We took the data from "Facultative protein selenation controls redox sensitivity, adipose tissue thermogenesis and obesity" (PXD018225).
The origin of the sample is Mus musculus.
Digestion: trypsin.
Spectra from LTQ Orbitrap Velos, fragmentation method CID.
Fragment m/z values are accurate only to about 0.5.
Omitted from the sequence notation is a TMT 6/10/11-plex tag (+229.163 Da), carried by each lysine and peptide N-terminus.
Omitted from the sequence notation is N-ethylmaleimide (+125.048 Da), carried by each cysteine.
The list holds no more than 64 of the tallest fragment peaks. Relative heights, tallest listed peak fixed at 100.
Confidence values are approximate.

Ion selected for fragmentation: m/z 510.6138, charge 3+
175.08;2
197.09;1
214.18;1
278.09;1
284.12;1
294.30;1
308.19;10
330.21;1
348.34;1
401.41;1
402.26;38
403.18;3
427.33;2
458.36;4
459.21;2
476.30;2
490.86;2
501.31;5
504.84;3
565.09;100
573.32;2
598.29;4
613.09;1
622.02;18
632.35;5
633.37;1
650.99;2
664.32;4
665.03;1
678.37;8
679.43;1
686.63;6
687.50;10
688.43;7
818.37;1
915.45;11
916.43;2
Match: GDGRPWMVNIR, probability 99%
Modifications: only the fixed ones | Chemical formula: C64[13C]4H109N20[15N]O17S | Intensity explained: 80% | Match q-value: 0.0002 | Protein's organism: Mus musculus | Neutral mass: 1528.820 Da | Residues the ladder does not order: G1-R4, P5-W6
Fragment annotation: 565.09 y9^2+ or b8^2+, 402.26 y3, 622.02 b9^2+, 915.45 y7, 308.19 b4^2+ or y5-NH3^2+, 678.37 b10^2+, 632.35 y5, 501.31 y4, 458.36 y7^2+, 598.29 b4-NH3, 403.18 y3 isotope, 504.84 parent-H2O^3+, 916.43 y7 isotope, 175.08 y1, 633.37 y5 isotope